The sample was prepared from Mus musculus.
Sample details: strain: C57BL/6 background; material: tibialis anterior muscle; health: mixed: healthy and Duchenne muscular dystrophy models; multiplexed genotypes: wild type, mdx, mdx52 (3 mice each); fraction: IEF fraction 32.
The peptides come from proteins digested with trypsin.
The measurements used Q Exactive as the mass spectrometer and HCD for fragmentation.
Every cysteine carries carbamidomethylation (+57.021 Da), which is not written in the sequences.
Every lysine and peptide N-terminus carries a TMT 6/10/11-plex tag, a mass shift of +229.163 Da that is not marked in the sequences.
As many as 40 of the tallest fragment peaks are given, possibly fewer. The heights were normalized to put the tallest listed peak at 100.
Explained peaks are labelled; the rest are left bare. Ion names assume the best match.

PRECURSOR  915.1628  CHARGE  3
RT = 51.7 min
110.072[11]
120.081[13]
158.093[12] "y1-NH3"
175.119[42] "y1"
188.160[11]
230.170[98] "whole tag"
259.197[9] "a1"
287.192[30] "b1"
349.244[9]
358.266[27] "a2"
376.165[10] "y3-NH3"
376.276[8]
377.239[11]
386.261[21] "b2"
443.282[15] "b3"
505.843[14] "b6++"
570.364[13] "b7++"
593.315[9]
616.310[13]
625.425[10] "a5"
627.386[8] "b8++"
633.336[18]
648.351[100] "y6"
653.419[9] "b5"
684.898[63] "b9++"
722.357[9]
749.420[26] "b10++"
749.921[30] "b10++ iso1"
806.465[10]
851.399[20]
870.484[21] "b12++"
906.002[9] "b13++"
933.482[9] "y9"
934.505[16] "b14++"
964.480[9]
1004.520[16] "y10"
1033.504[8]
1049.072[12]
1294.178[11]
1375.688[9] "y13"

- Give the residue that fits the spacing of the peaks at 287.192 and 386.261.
  The residue matching the gap of 99.069 is valine (V), residue mass 99.068.

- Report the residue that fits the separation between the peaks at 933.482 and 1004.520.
  Delta = 71.038; match: alanine (A) (residue mass 71.037).

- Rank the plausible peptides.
  * GVGPIKENDEIEAGIDGVVSMR	99%
Another precursor seems to contribute: FSEEEISFPPTYR/2 at m/z 915.96, with b3 593.315, y5 633.336, b4 722.357, b5 851.399, b6 964.480